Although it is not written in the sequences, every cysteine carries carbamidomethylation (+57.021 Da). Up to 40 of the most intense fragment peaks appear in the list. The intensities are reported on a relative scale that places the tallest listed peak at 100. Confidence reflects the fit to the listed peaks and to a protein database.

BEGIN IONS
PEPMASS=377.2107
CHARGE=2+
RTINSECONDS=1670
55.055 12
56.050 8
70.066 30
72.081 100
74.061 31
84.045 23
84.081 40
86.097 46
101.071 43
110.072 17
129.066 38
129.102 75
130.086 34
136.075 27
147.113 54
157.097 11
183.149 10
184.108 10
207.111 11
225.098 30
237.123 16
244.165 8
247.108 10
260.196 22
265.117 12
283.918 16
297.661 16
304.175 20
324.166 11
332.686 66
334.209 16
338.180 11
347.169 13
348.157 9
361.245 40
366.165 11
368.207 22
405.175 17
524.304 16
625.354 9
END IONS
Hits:
* AGTYTIK: high, 99%
PTMs: none
Monoisotopic mass: 752.4069 Da
Precursor mass error: -0.0 ppm
Protein: Member of the processed secretome (BATR1942_16815, A0ABM5M2I9)
Precursor neutral mass: 752.407 Da
Residues the ladder does not order: A1-G2
Matched peaks: 147.113 y1; 260.196 y2; 361.245 y3; 524.304 y4; 625.354 y5; 129.066 b2; 129.102 y1-H2O; 130.086 y1-NH3; 304.175 y5-H2O++; 332.686 y6-H2O++; 101.071 a2; 368.207 precursor-H2O++; 237.123 internal TY-CO; 247.108 internal TY-H2O; 265.117 internal TY; 348.157 internal TYT-H2O; 366.165 internal TYT; 74.061 imm(T); 84.081 imm(K-NH3); 86.097 imm(L/I); 136.075 imm(Y)

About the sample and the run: Taxon: Bacillus atrophaeus ATCC 9372. Sample details: strain: ATCC 9372; material: spores; extract: SDS-PAGE single band, trypsin digest. Protease for the digest: trypsin. Acquisition was done on Q Exactive HF.